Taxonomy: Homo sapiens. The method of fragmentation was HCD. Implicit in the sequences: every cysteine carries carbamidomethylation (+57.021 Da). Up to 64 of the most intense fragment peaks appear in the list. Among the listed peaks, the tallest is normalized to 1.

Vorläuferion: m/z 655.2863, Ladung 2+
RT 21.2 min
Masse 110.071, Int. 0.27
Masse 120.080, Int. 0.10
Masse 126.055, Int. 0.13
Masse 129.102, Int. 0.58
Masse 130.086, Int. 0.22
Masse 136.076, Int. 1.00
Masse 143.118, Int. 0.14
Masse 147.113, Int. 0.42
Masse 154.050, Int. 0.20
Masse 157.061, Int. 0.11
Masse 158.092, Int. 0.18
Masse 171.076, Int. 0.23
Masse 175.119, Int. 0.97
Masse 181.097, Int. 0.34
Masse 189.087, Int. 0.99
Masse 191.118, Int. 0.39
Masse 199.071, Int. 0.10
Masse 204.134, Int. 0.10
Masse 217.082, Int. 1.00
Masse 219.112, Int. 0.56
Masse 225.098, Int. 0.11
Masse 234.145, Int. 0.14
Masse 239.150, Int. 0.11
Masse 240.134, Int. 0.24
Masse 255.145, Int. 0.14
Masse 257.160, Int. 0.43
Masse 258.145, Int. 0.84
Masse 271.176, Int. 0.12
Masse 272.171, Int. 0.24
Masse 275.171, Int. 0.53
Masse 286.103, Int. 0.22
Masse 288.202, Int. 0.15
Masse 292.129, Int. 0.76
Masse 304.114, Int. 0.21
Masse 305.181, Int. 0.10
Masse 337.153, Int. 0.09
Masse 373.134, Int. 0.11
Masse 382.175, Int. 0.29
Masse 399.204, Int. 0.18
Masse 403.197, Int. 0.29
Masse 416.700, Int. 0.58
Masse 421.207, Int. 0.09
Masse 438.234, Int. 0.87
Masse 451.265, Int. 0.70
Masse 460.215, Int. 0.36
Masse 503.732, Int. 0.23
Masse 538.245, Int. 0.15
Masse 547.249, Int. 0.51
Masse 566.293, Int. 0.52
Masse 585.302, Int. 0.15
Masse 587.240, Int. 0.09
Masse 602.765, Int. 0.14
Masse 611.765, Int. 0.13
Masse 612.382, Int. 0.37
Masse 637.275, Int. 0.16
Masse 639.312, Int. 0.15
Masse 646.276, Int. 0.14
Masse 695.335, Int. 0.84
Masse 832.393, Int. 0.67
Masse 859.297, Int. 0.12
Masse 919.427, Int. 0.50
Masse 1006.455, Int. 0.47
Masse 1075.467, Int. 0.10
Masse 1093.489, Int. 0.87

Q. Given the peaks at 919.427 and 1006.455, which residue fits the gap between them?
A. The peaks are 87.028 apart, matching serine (S) with residue mass 87.032.

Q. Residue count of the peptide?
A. Its length is 11 residues.

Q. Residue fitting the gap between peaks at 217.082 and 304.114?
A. The gap equals 87.032 and corresponds to serine (S), which has a residue mass of 87.032.

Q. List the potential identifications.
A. SESSSHEDYIR (0.99)

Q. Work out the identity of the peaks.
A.
217.082: b2
136.076: imm Y
189.087: a2
175.119: y1
1093.489: y9
695.335: y5
451.265: y3
832.393: y6
416.700: y6(2+)
566.293: y4
547.249: y9(2+)
919.427: y7
1006.455: y8
460.215: y7(2+)
110.071: imm H
503.732: y8(2+)
286.103: b3-H2O
304.114: b3
158.092: y1-NH3
538.245: y9-H2O(2+)
288.202: y2
602.765: y10-H2O(2+)
646.276: precursor-H2O(2+)
611.765: y10(2+)
271.176: y2-NH3
859.297: b8
373.134: b4-H2O
225.098: int(SH)
199.071: b2-H2O

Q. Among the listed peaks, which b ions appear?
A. b2, b3 and b8.

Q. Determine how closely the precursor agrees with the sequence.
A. The expected m/z is 655.2864, making the error -0.1 ppm.

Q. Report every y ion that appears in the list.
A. y1, y2, y3, y4, y5, y6, y7, y8, y9 and y10.

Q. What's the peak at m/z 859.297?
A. The identity of the m/z 859.297 peak is b8: the first 8 residues (SESSSHED), charge 1+.